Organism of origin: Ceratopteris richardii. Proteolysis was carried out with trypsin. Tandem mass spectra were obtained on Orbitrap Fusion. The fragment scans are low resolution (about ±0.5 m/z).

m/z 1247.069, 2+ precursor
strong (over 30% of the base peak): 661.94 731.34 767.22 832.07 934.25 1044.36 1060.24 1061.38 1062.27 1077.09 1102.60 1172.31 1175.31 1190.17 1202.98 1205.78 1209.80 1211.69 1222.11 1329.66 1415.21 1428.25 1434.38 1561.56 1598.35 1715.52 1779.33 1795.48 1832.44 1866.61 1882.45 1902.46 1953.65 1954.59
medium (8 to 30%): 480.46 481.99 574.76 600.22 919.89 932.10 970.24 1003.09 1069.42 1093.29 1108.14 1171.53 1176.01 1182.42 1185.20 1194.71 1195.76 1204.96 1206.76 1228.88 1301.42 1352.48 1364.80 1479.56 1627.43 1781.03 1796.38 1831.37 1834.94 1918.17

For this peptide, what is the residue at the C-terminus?
K (lysine).

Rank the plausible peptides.
1. EPIAESSAM(+15.99)QDQEGATAVSVEEAK	99%

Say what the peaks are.
m/z 661.94: y6
m/z 832.07: y8
m/z 1061.38: y11
m/z 1190.17: y12
m/z 1561.56: y15
m/z 1779.33: y17
m/z 1866.61: y18
m/z 1953.65: y19
m/z 1077.09: y21 2+
m/z 1182.42: y23 2+
m/z 932.10: b9
m/z 1060.24: b10
m/z 1175.31: b11
m/z 1831.37: b18
m/z 1301.42: y13-NH3
m/z 1954.59: y19 isotope

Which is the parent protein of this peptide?
S1 motif domain-containing protein (KP509_32G048200, A0A8T2QT36), residues 432 to 455.

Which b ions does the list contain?
b9, b10, b11 and b18.

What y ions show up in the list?
y6, y8, y11, y12, y15, y17, y18, y19, y21 and y23.